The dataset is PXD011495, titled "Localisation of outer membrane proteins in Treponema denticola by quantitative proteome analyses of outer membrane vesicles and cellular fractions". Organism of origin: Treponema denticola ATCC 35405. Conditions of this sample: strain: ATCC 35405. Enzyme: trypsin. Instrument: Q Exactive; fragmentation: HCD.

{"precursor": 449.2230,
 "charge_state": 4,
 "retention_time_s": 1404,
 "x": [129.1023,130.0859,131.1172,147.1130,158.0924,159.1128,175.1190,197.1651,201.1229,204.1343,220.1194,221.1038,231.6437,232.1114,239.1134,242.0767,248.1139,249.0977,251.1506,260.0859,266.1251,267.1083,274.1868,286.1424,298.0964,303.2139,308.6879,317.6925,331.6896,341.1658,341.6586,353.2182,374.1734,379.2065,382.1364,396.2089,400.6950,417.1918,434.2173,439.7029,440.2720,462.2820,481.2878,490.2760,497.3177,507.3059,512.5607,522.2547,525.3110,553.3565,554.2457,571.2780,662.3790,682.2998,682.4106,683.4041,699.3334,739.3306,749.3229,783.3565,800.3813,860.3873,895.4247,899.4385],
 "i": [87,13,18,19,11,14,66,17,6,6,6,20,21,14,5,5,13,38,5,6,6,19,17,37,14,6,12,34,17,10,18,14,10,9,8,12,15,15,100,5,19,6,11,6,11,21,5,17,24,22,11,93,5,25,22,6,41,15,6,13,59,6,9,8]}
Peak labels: y1 +R at 175.1190; y2 +V at 274.1868; y3 +C(cam) at 434.2173; y4 +H at 571.2780; y4(2+) at 286.1424; y5 +Q at 699.3334; y6 +T at 800.3813; y6(2+) at 400.6950; y9(2+) +GSV at 522.2547; b4 at 507.3059; b8 at 895.4247; y1-17 at 158.0924; y3-17 at 417.1918; y4-17 at 554.2457; y5-17(2+) at 341.6586; y6-17 at 783.3565; b3-17 at 353.2182; b4-17 at 490.2760; b8-17(2+) at 439.7029; VT internal at 201.1229; HE-28 internal at 239.1134; DGS-18 internal at 242.0767; HE-18 internal at 249.0977; DGS internal at 260.0859; QH internal at 266.1251; HE internal at 267.1083; HC(cam) internal at 298.0964; LQH internal at 379.2065; HED internal at 382.1364
Hits:
- KLQHEDGSVTQHC(cam)VR, 0.99
Modified residues: carbamidomethylation on C13
Chemical formula: C73H120N26O25S
Monoisotopic mass: 1792.8639 Da
Backbone bonds with an ion: 9 of 14
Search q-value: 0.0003
Protein: Deoxycytidylate deaminase, putative (TDE_2193, Q73KM4)
Position in protein: 69-83
Measured neutral mass: 1792.863 Da
Residues whose order the peaks leave open: K1-H4, E5-D6, G7-S8